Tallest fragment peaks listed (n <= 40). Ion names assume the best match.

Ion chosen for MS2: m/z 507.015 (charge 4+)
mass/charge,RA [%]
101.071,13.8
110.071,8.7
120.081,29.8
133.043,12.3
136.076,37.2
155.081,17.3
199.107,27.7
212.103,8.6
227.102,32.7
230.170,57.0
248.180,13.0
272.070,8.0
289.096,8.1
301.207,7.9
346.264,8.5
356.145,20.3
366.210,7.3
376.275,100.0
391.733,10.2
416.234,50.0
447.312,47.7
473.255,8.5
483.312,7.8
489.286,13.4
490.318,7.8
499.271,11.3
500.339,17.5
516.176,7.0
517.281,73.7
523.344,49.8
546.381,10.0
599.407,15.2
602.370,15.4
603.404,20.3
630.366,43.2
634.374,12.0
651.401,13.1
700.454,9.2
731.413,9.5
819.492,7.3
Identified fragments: 376.275 y1 | 523.344 y2 | 651.401 y3 | 301.207 b1 | 416.234 b2 | 517.281 b3 | 630.366 b4 | 731.413 b5 | 634.374 y3-NH3 | 499.271 b3-H2O | 489.286 a3 | 602.370 a4 | 199.107 internal TP | 227.102 internal PE | 289.096 internal C(cam)Q | 356.145 internal PEE | 516.176 internal PEEC(cam) | 101.071 immonium Q | 120.081 immonium F | 133.043 immonium C(cam) | 230.170 intact tag
Putative IDs:
1) (tmt)-ADTLTPEEC(cam)QQFK(tmt), probability 99%
Modified residues: a TMT 6/10/11-plex tag on the N-terminus, carbamidomethylation on C9 and a TMT 6/10/11-plex tag on K13; Formula: C82[13C]8H143N19[15N]2O29S; Monoisotopic mass: 2024.0290 Da; Matched intensity: 69%; Backbone bonds with an ion: 8 of 12; Source protein: Septin-7 (Septin7, O55131); Position in protein: 195-207; Taxon: Mus musculus; Observed mass: 2024.031 Da

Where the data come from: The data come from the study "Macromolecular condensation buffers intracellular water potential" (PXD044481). Taxon: Mus musculus. Conditions of this sample: material: primary lung fibroblasts; tmt channels: control, hypoosmotic, hyperosmotic, low temperature, high temperature (duplicates) mixed in one run. The protease used was trypsin. Spectra were recorded on Q Exactive using HCD fragmentation.